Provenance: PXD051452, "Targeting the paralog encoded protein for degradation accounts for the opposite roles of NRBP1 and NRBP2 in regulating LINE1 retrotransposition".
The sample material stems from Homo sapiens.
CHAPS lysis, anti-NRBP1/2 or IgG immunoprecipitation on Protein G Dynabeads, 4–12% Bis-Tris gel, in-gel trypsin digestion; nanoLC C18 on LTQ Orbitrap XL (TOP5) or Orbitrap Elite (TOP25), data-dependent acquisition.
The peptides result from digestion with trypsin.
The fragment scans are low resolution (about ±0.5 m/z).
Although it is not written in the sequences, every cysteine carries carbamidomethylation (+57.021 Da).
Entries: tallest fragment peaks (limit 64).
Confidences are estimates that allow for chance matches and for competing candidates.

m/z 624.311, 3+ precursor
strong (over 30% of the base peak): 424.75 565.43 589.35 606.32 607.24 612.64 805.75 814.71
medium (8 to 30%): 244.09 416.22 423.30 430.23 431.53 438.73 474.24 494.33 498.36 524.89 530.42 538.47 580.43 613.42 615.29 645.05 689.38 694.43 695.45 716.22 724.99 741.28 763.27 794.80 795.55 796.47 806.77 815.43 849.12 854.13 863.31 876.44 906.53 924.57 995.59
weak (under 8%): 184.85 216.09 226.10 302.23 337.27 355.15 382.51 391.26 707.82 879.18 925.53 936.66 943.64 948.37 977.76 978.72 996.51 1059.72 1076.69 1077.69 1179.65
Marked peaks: 423.30 is y3, 494.33 is y4, 565.43 is y5, 694.43 is y6, 795.55 is y7, 924.57 is y8, 995.59 is y9, 498.36 is y9(2+), 741.28 is y13(2+), 814.71 is y14(2+), 879.18 is y15(2+), 244.09 is b2, 391.26 is b3, 763.27 is b6, 382.51 is b6(2+), 876.44 is b7, 438.73 is b7(2+), 474.24 is b8(2+), 1076.69 is b9, 589.35 is b10(2+), 689.38 is b12(2+), 724.99 is b13(2+), 863.31 is b15(2+), 906.53 is y8-18, 226.10 is b2-18, 645.05 is b11-18(2+), 854.13 is b15-18(2+), 216.09 is a2, 580.43 is b10-18(2+) or y15-18(3+), 796.47 is y7 iso1, 925.53 is y8 iso1, 996.51 is y9 iso1, 1077.69 is b9 iso1
Possible identities:
  NEFDRTIAETEAAYLK - confident
Mods: none
Elemental formula: C82H127N21O29
Calculated monoisotopic mass: 1869.9109 Da
Cleavages seen: 12 of 15
From protein: Microtubule nucleation factor SSNA1 (SSNA1, O43805)
Measured neutral mass: 1869.911 Da
Stretches of unproven order: D4-T6, Y14-L15